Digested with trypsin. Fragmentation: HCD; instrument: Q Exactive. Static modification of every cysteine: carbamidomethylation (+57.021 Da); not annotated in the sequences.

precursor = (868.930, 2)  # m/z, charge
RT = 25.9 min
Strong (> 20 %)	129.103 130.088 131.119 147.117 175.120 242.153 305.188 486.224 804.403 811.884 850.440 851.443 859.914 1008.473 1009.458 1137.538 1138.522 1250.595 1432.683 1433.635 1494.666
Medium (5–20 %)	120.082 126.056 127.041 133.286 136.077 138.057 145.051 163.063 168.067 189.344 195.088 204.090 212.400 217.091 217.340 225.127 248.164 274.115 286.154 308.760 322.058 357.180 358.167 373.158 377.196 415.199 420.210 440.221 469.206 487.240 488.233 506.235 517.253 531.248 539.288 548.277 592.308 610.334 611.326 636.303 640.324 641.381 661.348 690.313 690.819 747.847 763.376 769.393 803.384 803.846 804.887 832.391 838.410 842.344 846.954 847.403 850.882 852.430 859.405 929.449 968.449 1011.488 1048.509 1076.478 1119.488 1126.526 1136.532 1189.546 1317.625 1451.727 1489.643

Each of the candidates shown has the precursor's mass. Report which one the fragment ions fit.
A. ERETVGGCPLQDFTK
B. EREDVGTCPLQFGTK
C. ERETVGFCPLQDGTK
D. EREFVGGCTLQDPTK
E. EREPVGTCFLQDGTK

Chosen: E (EREPVGTCFLQDGTK). b and y ions with a match: 5 for A, 5 for B, 11 for C, 4 for D and 15 for E.

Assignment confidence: very strong
Identified fragments: immonium F (120.082), y(1)-H2O (129.103), y(1)-NH3 (130.088), y(1) (147.117), y(2) (248.164), b(2) (286.154), y(3) (305.188), internal LQD (357.180), b(3) (415.199), y(4) (420.210), y(5)-NH3 (531.248), y(5) (548.277), b(5) (611.326), y(6) (661.348), b(7) (769.393), y(14)²⁺ (804.403), p-H2O²⁺ (859.914), y(8) (968.449), b(9) (1076.478), y(10) (1126.526), b(10) (1189.546), b(11) (1317.625), b(12) (1432.683)